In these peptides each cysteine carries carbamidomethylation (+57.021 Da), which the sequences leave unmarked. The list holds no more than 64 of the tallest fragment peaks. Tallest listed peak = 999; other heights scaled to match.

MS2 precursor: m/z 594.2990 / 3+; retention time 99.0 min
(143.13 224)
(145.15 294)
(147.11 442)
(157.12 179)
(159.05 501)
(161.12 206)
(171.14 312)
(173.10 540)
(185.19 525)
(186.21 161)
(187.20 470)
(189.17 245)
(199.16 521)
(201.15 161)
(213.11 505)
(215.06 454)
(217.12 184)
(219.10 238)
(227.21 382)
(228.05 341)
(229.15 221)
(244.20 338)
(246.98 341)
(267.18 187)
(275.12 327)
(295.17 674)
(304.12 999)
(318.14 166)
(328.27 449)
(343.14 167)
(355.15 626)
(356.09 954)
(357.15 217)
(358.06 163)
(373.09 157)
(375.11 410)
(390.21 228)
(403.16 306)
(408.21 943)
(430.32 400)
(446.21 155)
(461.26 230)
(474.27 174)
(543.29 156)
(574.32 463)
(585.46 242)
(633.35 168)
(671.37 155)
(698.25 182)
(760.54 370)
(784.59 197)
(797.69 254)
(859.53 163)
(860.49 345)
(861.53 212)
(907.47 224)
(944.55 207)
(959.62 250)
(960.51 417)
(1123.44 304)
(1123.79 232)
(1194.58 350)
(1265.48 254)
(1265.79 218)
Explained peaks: 147.11 is y1, 275.12 is y2, 390.21 is y3, 461.26 is y4, 574.32 is y5, 760.54 is y6, 907.47 is y7, 1123.44 is y9, 1194.58 is y10, 1265.48 is y11, 633.35 is y11++, 171.14 is b2, 143.13 is a2, 373.09 is b8++ or y3-NH3, 159.05 is W immonium
Interpretation: IGMDVAASEFWLADKK (0.99)
Backbone bonds with an ion: 11 of 15
Measured neutral mass: 1779.875 Da
Stretches of unproven order: I1-G2, M3-V5, S8-E9

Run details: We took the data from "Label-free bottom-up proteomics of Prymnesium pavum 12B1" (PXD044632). Sampled organism(s): Prymnesium parvum. Sample conditions: strain: 12B1; material: lyophilized cell pellet; extract: tryptic peptides (urea/SDS lysate). The sample was digested using trypsin. Spectra were acquired by HCD fragmentation; the instrument was Orbitrap Fusion. Fragment m/z values are accurate only to about 0.5.